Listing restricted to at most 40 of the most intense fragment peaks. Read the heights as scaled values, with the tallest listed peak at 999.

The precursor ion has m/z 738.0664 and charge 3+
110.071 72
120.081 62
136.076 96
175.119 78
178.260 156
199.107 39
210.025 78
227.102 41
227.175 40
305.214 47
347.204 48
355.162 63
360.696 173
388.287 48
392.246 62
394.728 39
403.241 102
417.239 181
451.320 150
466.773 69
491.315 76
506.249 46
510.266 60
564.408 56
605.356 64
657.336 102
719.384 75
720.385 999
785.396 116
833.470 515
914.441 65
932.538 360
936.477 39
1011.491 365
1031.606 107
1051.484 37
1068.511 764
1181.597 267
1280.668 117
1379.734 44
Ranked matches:
- (+304.21)-SVNDIVVLGPEQFYATR: 90%
Chemical formula: C94[13C]7H159N23[15N]2O30
Calculated monoisotopic mass: 2211.1860 Da
Mass error: -3.9 ppm
Share of listed intensity explained: 78%
Taxon: Mus musculus
Neutral mass: 2211.177 Da
Order taken from the database: A15-T16
Peak annotations:
110.071 72 unknown
120.081 62 immonium F
136.076 96 immonium Y
175.119 78 y1
178.260 156 unknown
199.107 39 int. PE-CO
210.025 78 unknown
227.102 41 int. PE
227.175 40 unknown
305.214 47 tag ion
347.204 48 y3
355.162 63 int. PEQ
360.696 173 unknown
388.287 48 unknown
392.246 62 b1
394.728 39 unknown
403.241 102 unknown
417.239 181 unknown
451.320 150 unknown
466.773 69 unknown
491.315 76 b2
506.249 46 y8++
510.266 60 y4
564.408 56 unknown
605.356 64 b3
657.336 102 y5
719.384 75 unknown
720.385 999 b4
785.396 116 y6
833.470 515 b5
914.441 65 y7
932.538 360 b6
936.477 39 unknown
1011.491 365 y8
1031.606 107 b7
1051.484 37 y9-NH3
1068.511 764 y9
1181.597 267 y10
1280.668 117 y11
1379.734 44 y12

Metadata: Source organism: Mus musculus. Recorded for this sample: material: heart. Protease for the digest: trypsin. Spectra were recorded on Orbitrap Fusion Lumos using HCD fragmentation.